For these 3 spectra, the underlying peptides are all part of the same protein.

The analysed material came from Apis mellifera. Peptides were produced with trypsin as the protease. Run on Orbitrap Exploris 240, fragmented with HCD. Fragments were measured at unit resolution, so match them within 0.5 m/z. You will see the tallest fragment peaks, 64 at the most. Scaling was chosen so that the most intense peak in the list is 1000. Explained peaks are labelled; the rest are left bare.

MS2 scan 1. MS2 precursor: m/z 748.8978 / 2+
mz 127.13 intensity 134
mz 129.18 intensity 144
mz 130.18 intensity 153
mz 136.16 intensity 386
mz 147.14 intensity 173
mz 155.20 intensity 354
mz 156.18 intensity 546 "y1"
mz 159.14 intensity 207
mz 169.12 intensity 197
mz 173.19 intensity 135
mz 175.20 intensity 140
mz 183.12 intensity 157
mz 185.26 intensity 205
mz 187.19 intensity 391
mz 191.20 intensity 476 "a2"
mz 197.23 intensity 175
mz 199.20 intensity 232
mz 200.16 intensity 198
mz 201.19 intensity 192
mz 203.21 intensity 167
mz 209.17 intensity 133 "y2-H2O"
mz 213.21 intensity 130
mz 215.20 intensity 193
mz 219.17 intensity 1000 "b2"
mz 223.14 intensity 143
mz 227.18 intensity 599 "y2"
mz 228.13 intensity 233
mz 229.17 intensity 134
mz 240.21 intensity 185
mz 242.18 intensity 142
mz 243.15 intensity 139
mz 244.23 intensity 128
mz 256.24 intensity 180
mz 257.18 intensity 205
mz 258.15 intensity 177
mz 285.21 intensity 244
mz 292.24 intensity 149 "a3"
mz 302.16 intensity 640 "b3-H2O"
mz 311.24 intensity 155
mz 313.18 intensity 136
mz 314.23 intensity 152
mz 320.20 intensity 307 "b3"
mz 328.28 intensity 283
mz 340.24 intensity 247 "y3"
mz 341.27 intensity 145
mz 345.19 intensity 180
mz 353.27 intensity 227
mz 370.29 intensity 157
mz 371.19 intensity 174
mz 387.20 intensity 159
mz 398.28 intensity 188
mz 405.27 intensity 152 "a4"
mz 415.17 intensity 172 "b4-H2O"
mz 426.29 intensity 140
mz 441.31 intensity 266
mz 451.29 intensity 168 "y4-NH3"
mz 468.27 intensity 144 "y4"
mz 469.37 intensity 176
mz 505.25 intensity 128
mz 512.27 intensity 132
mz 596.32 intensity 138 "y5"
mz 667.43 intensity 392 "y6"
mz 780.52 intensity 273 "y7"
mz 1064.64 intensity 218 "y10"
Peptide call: M[Oxidation]ATIGNIIAQQIAH
Reliability: 99%

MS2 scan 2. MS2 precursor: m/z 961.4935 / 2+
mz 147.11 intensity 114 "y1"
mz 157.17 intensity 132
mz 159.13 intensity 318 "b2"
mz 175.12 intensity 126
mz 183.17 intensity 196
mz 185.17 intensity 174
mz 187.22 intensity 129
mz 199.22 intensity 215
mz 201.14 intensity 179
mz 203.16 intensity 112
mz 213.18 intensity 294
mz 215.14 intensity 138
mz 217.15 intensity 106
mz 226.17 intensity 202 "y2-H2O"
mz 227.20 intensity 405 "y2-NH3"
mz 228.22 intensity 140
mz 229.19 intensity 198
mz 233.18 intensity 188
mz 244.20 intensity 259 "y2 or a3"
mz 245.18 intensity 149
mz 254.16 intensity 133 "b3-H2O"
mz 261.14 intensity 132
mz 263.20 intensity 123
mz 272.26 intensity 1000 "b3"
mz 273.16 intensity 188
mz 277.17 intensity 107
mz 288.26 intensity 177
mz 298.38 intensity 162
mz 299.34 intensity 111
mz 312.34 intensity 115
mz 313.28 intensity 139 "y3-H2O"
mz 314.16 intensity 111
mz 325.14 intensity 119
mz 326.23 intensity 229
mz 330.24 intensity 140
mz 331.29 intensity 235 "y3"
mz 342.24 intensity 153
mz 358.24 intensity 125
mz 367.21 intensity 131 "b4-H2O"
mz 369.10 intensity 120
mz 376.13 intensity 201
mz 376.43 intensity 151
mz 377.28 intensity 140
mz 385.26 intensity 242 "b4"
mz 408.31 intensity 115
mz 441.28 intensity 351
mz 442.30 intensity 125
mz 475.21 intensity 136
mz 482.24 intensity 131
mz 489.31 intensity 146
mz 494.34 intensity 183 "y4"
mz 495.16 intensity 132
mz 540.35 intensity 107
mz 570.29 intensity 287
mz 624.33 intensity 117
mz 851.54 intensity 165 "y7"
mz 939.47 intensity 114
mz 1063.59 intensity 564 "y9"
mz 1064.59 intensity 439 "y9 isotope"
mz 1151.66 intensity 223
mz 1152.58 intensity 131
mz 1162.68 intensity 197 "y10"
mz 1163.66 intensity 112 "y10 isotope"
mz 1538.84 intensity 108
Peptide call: SALLFDIVPDLDEYSPK
Reliability: 99%

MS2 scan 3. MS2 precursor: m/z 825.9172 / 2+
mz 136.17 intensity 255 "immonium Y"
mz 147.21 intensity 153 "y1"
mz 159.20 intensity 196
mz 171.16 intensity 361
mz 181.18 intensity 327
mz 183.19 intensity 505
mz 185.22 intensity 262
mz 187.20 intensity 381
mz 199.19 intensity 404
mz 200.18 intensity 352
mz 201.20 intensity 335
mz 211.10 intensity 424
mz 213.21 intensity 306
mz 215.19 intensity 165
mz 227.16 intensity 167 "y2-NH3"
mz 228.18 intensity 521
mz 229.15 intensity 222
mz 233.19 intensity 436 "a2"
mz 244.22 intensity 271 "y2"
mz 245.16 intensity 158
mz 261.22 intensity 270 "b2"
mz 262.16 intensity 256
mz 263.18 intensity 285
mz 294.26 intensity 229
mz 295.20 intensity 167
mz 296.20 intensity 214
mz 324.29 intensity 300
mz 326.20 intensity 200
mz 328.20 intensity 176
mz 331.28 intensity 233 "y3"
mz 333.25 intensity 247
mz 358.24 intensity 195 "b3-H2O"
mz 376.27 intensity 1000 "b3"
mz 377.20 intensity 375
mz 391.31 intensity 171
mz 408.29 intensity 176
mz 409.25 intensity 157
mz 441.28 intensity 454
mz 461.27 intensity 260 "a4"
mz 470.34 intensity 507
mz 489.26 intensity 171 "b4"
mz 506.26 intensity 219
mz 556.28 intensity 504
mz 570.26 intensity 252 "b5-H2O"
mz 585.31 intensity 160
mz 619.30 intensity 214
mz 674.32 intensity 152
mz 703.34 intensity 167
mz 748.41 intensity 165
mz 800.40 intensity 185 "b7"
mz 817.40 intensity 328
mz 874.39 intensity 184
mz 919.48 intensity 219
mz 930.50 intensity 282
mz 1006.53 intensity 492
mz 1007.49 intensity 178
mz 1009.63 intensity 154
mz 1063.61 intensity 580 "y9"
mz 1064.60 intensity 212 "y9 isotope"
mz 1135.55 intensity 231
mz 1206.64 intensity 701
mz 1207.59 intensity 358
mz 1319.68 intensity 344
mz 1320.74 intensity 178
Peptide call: LFDIVPDLDEYSPK
Reliability: 99%

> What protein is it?
Neprilysin-1 (100577845, A0A7M7GU97).

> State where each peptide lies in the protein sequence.
SALLFDIVPDLDEYSPK (407-423), LFDIVPDLDEYSPK (410-423), MATIGNIIAQQIAH (799-812).

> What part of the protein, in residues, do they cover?
31 of 989 residues covered (3%).